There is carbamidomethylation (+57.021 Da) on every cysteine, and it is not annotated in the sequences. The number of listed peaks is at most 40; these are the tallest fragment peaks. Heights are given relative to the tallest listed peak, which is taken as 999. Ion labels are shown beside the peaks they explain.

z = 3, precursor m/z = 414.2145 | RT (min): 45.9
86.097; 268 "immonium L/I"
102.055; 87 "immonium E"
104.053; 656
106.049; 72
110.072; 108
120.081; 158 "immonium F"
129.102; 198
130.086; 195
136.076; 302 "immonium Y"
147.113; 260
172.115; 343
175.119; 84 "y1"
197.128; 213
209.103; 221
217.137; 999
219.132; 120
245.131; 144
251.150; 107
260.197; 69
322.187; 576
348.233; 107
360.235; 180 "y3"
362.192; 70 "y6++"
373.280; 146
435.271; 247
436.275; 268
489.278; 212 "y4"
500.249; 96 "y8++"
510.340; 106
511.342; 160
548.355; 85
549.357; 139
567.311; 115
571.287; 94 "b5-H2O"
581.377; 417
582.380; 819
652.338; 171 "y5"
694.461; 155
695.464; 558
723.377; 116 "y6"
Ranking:
#1 QIEFAYEGKR	high
Monoisotopic mass: 1239.6248 Da; Error: -2.5 ppm; Protein's organism: Segatella baroniae; Order taken from the database: Q1-I2, E3-F4, G8-K9
Likely interfering peptide: MLAHLLK/2 at m/z 413.25, with 147.113 y1; 245.131 b2; 260.197 y2; 373.280 y3; 510.340 y4; 581.377 y5; 694.461 y6

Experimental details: Source organism: Segatella baroniae B14. Recorded for this sample: strain: B14; material: cells; medium: M2-B. The protease used was trypsin. Peptides were fragmented with HCD and the spectra were recorded on Q Exactive HF.